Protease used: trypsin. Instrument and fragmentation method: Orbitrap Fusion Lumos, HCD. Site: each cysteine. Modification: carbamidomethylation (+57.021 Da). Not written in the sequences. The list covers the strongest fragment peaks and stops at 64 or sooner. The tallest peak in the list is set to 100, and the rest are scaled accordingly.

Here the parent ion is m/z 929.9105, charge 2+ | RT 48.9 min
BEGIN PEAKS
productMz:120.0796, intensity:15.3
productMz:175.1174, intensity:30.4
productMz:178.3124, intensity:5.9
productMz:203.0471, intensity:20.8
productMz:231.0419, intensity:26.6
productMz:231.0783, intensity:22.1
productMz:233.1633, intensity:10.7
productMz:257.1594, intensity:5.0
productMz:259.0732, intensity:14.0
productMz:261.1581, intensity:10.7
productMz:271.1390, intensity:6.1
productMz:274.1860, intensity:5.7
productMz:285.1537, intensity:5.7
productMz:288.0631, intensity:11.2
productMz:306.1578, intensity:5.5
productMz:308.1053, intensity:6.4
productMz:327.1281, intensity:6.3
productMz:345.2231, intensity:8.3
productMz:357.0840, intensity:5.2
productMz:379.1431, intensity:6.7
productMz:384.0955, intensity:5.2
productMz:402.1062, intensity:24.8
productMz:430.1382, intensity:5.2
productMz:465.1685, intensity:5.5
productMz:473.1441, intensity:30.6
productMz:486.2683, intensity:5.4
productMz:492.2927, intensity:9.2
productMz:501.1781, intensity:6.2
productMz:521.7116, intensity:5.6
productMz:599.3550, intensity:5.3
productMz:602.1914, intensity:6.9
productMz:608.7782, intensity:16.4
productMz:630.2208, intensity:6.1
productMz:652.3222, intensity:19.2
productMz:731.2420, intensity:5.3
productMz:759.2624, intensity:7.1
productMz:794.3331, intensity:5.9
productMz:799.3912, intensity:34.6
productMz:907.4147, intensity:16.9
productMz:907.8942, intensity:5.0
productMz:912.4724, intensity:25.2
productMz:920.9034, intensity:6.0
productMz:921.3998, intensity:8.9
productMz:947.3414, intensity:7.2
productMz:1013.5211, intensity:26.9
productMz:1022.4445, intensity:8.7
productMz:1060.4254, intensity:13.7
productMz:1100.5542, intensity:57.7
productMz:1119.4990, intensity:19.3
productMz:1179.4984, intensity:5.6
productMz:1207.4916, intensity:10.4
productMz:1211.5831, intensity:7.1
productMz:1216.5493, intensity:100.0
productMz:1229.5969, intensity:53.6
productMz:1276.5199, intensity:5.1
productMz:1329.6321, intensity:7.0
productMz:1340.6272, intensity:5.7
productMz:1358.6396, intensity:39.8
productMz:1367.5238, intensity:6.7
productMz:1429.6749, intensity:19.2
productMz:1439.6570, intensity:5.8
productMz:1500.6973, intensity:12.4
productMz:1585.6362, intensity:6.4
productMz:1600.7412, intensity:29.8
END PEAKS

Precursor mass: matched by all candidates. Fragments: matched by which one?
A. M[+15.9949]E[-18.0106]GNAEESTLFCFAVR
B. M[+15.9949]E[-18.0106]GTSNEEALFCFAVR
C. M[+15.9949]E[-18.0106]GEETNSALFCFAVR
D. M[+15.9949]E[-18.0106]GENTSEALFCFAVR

(A)
Per candidate, the matched b and y ions number 23 for A, 14 for B, 14 for C and 14 for D.

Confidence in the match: highly likely, 90%
Interpreted peaks: 120.0796 Imm-F | 175.1174 y1 | 231.0783 a2 | 233.1633 int. LF-CO | 257.1594 y2-NH3 | 259.0732 b2 | 261.1581 int. LF | 274.1860 y2 | 308.1053 int. FC | 345.2231 y3 | 379.1431 int. CFA | 430.1382 b4 | 492.2927 y4 | 501.1781 b5 | 630.2208 b6 | 652.3222 y5 | 759.2624 b7 | 799.3912 y6 | 912.4724 y7 | 920.9034 parent-H2O++ | 921.3998 parent-NH3++ | 947.3414 b9 | 1013.5211 y8 | 1060.4254 b10 | 1100.5542 y9 | 1179.4984 a11 | 1207.4916 b11 | 1211.5831 y10-H2O | 1229.5969 y10 | 1340.6272 y11-H2O | 1358.6396 y11 | 1367.5238 b12 | 1429.6749 y12 | 1585.6362 b14 | 1600.7412 y14